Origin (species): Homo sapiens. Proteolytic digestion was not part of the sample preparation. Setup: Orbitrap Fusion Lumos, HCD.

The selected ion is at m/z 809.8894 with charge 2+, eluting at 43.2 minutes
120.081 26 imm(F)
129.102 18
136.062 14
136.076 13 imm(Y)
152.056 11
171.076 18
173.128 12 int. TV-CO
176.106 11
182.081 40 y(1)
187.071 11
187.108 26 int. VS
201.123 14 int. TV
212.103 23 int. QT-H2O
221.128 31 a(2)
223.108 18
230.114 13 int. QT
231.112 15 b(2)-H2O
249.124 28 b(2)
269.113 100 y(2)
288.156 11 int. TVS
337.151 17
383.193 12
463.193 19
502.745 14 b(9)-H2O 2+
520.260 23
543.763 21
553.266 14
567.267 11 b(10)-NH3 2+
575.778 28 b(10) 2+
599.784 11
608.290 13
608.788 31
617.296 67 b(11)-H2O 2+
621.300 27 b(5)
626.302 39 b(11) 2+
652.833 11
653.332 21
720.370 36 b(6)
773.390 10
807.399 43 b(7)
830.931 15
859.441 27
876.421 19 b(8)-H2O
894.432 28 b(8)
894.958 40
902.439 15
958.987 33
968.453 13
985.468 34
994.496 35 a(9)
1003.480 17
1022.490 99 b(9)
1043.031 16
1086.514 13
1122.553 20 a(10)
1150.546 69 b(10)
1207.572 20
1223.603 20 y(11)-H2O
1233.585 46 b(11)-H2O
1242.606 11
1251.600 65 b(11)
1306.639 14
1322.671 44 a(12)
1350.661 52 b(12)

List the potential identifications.
FTESRVSSQQTVSY (almost certain, 99%)